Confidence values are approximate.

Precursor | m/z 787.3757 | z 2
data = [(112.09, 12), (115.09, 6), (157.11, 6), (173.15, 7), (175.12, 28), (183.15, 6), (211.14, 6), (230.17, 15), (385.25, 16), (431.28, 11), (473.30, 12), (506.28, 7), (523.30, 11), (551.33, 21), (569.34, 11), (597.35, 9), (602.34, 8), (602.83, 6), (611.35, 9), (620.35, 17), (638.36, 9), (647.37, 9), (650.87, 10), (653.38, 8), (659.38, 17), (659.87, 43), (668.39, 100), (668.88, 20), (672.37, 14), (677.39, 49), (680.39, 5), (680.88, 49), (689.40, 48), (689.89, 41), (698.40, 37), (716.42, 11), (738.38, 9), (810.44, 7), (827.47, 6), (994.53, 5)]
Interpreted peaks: 175.12: y1 +R | 385.25: y3 +PL | 473.30: b2 +[TMT6plex]-SR | 602.34: b3 +E | 157.11: y1-H2O | 551.33: y5-H3PO4 | 827.47: b5-H3PO4 | 738.38: precursor-H3PO4(2+) | 112.09: imm. R-NH3 | 230.17: cleaved tag
Peptide: [TMT6plex]-SRERS[Phospho]PS[Phospho]PLR
Estimated probability: 80%
Lower-ranked matches: [TMT6plex]-S[Phospho]RERS[Phospho]PSPLR (prob. 5%)
From protein: Calcium-regulated heat-stable protein 1 (CARHSP1, Q9Y2V2); Neutral mass: 1572.737 Da

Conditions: The specimen is from Homo sapiens. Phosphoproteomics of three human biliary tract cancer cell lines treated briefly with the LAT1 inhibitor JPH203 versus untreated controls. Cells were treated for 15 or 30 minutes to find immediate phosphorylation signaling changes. The sample: material: biliary tract cancer cells; strain: KKU-100; time: 15 min; extract: Fe(III)-IMAC phosphopeptide enrichment. Cleavage enzyme: trypsin. The data come from Q Exactive.